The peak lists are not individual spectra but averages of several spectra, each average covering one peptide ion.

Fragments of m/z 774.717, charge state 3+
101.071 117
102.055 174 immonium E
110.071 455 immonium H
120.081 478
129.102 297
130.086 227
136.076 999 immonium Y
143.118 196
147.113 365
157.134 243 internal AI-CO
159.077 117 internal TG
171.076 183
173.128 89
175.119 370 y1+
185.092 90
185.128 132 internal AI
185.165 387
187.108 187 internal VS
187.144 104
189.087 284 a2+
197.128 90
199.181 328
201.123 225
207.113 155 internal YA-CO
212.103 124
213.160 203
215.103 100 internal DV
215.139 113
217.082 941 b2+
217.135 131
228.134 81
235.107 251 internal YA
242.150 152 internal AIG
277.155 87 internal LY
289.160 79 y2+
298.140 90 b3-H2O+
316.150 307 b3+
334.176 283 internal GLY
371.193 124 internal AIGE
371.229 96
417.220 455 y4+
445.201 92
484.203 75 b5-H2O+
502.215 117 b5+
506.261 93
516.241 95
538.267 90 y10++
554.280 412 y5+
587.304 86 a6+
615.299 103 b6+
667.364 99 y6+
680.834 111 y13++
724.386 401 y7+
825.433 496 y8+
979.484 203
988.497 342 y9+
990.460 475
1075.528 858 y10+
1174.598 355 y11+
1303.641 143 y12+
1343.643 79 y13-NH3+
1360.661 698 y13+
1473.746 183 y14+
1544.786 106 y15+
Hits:
1. TDVEGLYAIGEVSYTGLHGANR [99%]
Modified residues: none
Monoisotopic mass: 2321.1288 Da
Intensity explained: 69%
Bond coverage: 18 of 21
Protein match: L-aspartate oxidase (nadB, P10902)
Protein positions: 365-386
Organism: Escherichia coli
Residues whose order the peaks leave open: T1-D2, E4-G5, G19-A20

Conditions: The sample was taken from Escherichia coli. Dissociation method: HCD.